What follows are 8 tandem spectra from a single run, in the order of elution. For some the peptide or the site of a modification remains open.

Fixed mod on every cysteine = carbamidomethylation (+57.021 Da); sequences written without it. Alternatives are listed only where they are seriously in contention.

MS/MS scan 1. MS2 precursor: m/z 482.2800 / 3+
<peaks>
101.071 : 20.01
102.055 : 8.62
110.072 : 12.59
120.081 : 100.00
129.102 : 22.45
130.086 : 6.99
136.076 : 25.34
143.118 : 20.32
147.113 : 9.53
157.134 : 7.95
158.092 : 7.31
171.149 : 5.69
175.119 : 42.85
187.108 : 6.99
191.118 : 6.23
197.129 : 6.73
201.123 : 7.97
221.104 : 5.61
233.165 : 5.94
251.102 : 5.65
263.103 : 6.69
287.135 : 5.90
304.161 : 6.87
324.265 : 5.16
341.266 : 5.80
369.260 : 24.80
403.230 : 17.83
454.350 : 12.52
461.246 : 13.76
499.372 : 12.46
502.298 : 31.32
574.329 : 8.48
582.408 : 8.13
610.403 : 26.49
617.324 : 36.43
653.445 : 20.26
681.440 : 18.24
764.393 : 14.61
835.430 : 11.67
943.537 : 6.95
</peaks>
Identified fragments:
immonium Q 101.071
immonium E 102.055
b2-NH3++ 120.081
y1-NH3 158.092
y1 175.119
b4-NH3++ 233.165
int. FD 263.103
y2-NH3 287.135
y2 304.161
a3 341.266
b3 369.260
y3 403.230
y4 502.298
a5 582.408
b5 610.403
y5 617.324
a6 653.445
b6 681.440
y6 764.393
y7 835.430
b8 943.537
Leading candidate: RVLLQAFDVVER
Conf.: 99%
Share of listed intensity explained: 68%

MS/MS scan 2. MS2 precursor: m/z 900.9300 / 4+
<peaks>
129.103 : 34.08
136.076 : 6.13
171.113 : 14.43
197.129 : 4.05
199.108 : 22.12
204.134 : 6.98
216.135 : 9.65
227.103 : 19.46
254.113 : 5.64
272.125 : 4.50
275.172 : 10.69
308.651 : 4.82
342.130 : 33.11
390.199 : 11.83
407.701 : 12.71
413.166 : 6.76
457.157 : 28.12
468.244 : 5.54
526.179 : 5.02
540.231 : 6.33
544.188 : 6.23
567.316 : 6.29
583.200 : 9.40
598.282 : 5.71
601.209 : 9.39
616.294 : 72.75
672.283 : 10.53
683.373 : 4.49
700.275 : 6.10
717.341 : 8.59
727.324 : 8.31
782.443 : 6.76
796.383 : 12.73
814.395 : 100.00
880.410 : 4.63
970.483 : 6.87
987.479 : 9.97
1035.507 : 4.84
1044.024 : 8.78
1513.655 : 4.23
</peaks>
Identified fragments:
y1-H2O 129.103
int. PV 197.129
b2-NH3 199.108
y2 204.134
b2 216.135
int. PE 227.103
int. PSS-H2O 254.113
int. PSS 272.125
y3 275.172
y6++ 308.651
int. PED 342.130
y4 390.199
y8++ 407.701
int. PEDA 413.166
int. PEDD 457.157
b13+++ 468.244
int. PTPED 540.231
int. PEDDS 544.188
int. PSSPVV 567.316
y6-H2O 598.282
int. PEDDSG 601.209
y6 616.294
b7 683.373
y7 717.341
b8 782.443
y8-H2O 796.383
y8 814.395
y10 970.483
b18++ 987.479
b19-NH3++ 1035.507
b19++ 1044.024
y15 1513.655
Leading candidate: SKPSSPVVSEKEFNLDDNIPEDDSGVPTPEDAGK via the M+1 peak
Conf.: 90%
Share of listed intensity explained: 88%

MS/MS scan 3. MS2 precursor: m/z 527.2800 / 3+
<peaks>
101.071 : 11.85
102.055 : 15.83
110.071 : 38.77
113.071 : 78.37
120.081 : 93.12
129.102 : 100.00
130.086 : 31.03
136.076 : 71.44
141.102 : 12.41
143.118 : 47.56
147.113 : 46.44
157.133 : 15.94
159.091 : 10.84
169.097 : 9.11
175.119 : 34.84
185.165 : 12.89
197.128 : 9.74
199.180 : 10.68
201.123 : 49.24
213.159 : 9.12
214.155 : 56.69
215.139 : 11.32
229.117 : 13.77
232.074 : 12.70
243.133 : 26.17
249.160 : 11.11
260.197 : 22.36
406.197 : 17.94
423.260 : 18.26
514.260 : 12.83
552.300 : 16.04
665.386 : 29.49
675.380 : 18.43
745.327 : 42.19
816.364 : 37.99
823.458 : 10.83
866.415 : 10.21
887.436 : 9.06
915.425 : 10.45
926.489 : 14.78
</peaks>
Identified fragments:
immonium E 102.055
y1-H2O 129.102
y1-NH3 130.086
immonium Y 136.076
y1 147.113
b2 232.074
y2 260.197
int. LEY 406.197
y3 423.260
int. LRED 514.260
y4 552.300
y5 665.386
b6 745.327
b7 816.364
a8 887.436
b8 915.425
Leading candidate: [Carbamyl]-GMLREDAVLEYLK
Conf.: 90%
Share of listed intensity explained: 44%

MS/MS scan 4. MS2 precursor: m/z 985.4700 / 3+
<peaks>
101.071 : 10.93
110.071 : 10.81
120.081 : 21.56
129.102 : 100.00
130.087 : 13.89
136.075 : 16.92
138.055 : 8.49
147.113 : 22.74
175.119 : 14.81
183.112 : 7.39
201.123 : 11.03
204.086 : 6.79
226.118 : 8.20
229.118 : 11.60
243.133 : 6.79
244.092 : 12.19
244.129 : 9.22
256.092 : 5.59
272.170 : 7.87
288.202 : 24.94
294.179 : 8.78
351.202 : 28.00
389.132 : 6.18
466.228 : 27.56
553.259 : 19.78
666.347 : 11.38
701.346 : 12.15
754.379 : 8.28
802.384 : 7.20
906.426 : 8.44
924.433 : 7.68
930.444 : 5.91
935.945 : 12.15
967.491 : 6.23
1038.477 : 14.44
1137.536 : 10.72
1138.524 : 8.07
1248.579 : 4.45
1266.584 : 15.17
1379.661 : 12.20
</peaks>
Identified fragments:
immonium Q 101.071
immonium F 120.081
y1-H2O 129.102
y1-NH3 130.087
y1 147.113
a2 201.123
b2 229.118
int. LE 243.133
int. QD 244.092
int. DK 244.129
y2 294.179
y3 351.202
int. DGTD 389.132
y4 466.228
y5 553.259
y6 666.347
b7 701.346
y13++ 754.379
b8 802.384
y8-NH3 906.426
b9 930.444
y9 1038.477
y10 1137.536
y11-H2O 1248.579
y11 1266.584
y12 1379.661
Leading candidate: IDGTDKATQDSDTVKLEVDQELSN[Deamidated]GFK
Conf.: 90%
Share of listed intensity explained: 74%

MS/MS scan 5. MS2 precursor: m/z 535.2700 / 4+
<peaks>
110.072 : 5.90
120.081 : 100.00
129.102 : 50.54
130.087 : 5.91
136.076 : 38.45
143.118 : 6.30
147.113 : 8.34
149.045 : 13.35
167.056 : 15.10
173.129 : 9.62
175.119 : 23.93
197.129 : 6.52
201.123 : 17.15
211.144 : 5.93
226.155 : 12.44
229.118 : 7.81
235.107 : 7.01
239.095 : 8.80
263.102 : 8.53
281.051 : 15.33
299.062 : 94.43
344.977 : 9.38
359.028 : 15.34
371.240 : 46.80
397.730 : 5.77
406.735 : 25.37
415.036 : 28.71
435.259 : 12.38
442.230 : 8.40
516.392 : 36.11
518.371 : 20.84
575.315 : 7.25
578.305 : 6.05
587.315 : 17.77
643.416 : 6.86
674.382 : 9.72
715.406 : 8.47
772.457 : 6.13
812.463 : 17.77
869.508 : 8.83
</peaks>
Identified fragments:
immonium F 120.081
immonium Y 136.076
y1 175.119
y3 371.240
y7-H2O++ 397.730
y7++ 406.735
int. DPKT 442.230
y10++ 578.305
y5 587.315
y6 715.406
y7 812.463
Leading candidate: FKYYSFFDLDPKTDPVR
Conf.: 90%
Share of listed intensity explained: 39%

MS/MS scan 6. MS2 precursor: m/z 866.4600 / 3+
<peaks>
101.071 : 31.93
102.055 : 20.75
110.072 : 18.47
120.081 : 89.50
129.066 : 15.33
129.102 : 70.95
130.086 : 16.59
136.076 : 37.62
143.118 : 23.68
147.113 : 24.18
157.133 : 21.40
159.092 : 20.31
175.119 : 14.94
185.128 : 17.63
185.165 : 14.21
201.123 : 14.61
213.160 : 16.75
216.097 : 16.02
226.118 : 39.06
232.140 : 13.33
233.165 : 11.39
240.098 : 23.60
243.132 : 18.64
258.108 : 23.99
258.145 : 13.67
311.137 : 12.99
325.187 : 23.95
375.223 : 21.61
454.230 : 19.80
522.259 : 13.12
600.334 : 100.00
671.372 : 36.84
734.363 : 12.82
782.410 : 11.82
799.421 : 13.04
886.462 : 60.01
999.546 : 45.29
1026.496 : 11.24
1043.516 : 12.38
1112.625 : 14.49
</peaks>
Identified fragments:
a1 101.071
immonium E 102.055
y1-H2O 129.102
y1-NH3 130.086
y1 147.113
int. AL-CO 157.133
immonium W 159.092
int. AL 185.128
int. IS 201.123
int. SQ 216.097
int. PQ 226.118
int. EQ-H2O 240.098
int. LE 243.132
int. EQ 258.108
y2-H2O 258.145
int. PQV 325.187
y3 375.223
int. PQVE 454.230
b9++ 522.259
y5 600.334
y6 671.372
b13-NH3++ 734.363
y7-NH3 782.410
y8 886.462
y9 999.546
b9-NH3 1026.496
b9 1043.516
y10 1112.625
Leading candidate: QTWKLEGEALEQAIISQAPQVEK via the M+1 peak
Conf.: 90%
Share of listed intensity explained: 73%

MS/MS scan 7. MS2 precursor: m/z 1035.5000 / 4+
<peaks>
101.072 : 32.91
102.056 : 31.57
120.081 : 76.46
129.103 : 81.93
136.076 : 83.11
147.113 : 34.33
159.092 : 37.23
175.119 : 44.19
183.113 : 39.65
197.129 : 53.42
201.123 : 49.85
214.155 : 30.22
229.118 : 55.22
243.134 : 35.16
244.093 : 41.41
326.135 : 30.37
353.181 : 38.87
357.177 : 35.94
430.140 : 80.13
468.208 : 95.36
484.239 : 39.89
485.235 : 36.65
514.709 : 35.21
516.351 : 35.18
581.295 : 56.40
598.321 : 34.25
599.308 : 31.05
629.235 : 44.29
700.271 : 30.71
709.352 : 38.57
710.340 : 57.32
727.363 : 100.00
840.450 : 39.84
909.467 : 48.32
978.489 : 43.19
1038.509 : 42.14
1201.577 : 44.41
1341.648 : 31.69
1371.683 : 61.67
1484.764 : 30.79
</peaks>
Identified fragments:
a1 101.072
immonium E 102.056
y1-H2O 129.103
immonium Y 136.076
y1 147.113
int. LS-H2O 183.113
int. LS 201.123
a2 214.155
int. DL 229.118
int. LE 243.134
int. QD 244.093
b3-NH3 353.181
int. IQD 357.177
int. DPCG 430.140
b4-NH3 468.208
b4 485.235
y4 516.351
b5-NH3 581.295
b5 598.321
int. PCGDAQ 629.235
b6-H2O 709.352
b6-NH3 710.340
b6 727.363
b7 840.450
y7 909.467
y8 1038.509
y9 1201.577
y25++ 1341.648
y11 1371.683
y12 1484.764
Leading candidate: QIQDLELSSVEVDPCGDAQAAAEGAVLGLYEYDDLKQK via the M+1 peak
Conf.: 90%
Share of listed intensity explained: 78%

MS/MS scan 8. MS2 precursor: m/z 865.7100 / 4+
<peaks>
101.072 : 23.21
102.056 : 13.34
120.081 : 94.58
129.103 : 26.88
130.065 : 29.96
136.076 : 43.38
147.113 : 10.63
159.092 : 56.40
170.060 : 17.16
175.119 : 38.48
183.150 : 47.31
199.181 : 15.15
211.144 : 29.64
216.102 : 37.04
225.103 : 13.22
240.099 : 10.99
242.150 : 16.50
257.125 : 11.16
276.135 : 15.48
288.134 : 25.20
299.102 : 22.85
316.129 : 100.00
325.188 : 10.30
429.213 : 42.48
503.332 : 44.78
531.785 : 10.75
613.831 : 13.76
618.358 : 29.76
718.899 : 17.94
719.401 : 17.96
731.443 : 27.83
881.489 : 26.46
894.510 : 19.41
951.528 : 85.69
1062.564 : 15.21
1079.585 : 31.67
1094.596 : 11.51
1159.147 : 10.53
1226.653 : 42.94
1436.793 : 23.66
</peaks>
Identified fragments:
immonium Q 101.072
immonium E 102.056
immonium F 120.081
immonium Y 136.076
immonium W 159.092
y1 175.119
int. PI-CO 183.150
int. PI 211.144
int. LQ 242.150
int. QQ 257.125
int. FQ 276.135
a2 288.134
b2 316.129
int. PIN 325.188
b3 429.213
y4 503.332
y9-NH3++ 531.785
y10++ 613.831
y5 618.358
y12++ 718.899
y12++ 13C 719.401
y6 731.443
y7 894.510
y8 951.528
y9-NH3 1062.564
y9 1079.585
y20++ 1159.147
y10 1226.653
y12 1436.793
Leading candidate: WELLQQMNVGTRPINLEPIFQGYIDSLKR via the M+1 peak
Conf.: 40%
Other possibilities: WELLQQMN[Deamidated]VGTRPINLEPIFQGYIDSLKR, probability 20%; WELLQQ[Deamidated]MNVGTRPINLEPIFQGYIDSLKR, probability 15%; WELLQ[Deamidated]QMNVGTRPINLEPIFQGYIDSLKR, probability 10%

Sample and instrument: Sample source (organism): Homo sapiens. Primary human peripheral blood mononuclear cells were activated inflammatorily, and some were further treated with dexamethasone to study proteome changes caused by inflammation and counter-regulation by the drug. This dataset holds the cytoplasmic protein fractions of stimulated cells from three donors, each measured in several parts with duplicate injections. Recorded for this sample: material: peripheral blood mononuclear cells; treatment: inflammatory stimulation; extract: cytoplasmic protein fraction; method: Q Exactive, shotgun LC-MS/MS. Proteins were digested with trypsin. Fragmentation used: HCD.